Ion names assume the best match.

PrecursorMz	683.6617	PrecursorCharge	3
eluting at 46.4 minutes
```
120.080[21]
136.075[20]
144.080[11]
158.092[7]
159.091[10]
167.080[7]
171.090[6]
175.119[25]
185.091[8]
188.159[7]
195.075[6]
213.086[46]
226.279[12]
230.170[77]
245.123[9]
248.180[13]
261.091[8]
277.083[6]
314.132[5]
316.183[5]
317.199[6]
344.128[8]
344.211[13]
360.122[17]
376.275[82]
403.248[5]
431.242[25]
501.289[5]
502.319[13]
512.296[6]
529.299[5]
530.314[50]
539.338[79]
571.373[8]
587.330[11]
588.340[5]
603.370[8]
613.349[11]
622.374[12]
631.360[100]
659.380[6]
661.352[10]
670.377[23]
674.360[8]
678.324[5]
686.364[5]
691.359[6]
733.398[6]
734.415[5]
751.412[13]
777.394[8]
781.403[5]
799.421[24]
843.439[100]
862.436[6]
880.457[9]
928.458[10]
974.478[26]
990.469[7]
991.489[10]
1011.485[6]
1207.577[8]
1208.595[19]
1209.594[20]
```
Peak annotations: 376.28 is y1, 539.34 is y2, 670.38 is y3, 799.42 is y4, 928.46 is y5, 344.21 is b1, 431.24 is b2, 530.31 is b3, 631.36 is b4, 843.44 is b6, 974.48 is b7, 781.40 is y4-H2O, 512.30 is b3-H2O, 613.35 is b4-H2O, 403.25 is a2, 502.32 is a3, 185.09 is PD-CO internal, 213.09 is PD internal, 261.09 is EM internal, 277.08 is M(ox)E internal, 314.13 is TPD internal, 344.13 is PDM internal, 136.08 is immonium Y, 230.17 is whole tag
Proposed peptide: (tmt)-NSVTPDMM(ox)EEMYK(tmt)
Estimated probability: 80%
Next best: (tmt)-NSVTPDM(ox)MEEMYK(tmt) [20%]
The site of the modification is ambiguous.
From protein: Large ribosomal subunit protein uL18 (RPL5, P46777)
Position in protein: 229-241

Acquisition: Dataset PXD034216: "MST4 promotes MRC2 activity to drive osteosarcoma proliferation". This sample is of Homo sapiens origin. The enzyme used for digestion was trypsin. Recorded with HCD fragmentation (instrument: Orbitrap Fusion).